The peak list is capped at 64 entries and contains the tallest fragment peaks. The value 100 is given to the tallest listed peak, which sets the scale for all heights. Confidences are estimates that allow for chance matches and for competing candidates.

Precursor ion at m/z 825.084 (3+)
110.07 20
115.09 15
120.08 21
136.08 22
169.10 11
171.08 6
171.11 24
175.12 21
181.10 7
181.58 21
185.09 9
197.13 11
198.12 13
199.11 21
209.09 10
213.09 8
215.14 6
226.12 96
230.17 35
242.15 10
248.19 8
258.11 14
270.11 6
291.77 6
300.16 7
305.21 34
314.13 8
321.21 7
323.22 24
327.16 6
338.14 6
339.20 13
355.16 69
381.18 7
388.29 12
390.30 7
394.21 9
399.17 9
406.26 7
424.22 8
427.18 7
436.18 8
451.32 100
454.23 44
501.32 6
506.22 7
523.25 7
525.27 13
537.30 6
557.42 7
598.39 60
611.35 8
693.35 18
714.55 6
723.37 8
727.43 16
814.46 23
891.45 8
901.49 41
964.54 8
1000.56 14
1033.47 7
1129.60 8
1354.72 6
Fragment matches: 451.32 (y1), 355.16 (int PQE), 598.39 (y2), 454.23 (int PQLD), 901.49 (y5), 305.21 (tag ion), 814.46 (y4), 120.08 (F immonium), 727.43 (y3), 1000.56 (y6), 339.20 (int PQL), 525.27 (int PQLDA), 394.21 (int PAPQ), 424.22 (int PTPQ), 314.13 (int DPT), 1129.60 (y7), 506.22 (b5-H2O), 523.25 (int PAPQE), 427.18 (b4), 300.16 (int LDA), 1354.72 (y9), 537.30 (int PTPQL), 327.16 (int TPQ)
Peptide call: (+42.01)-ADPTPQLDAPAPQEVSSEFK(+304.21)
Probability: 0.90
Modified residues: acetylation on the N-terminus and a TMTpro tag on K20
Theoretical neutral mass: 2472.2345 Da
Explained intensity: 48%
Bonds covered: 9 of 19
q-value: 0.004
From protein: Solute carrier family 4 (anion exchanger), member 1, adaptor protein (Slc4a1ap, E9PX68)
Protein positions: 2-21
Precursor neutral mass: 2472.230 Da
Order not shown by the fragments: A1-T4, P5-A11, P12-Q13

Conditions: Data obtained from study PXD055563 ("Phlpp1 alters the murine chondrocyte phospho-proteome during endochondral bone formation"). Sample origin: Mus musculus. The sample: material: chondrocytes; extract: total protein (unenriched); fraction: 09. Digestion was done with trypsin. Instrument | Orbitrap Fusion Lumos.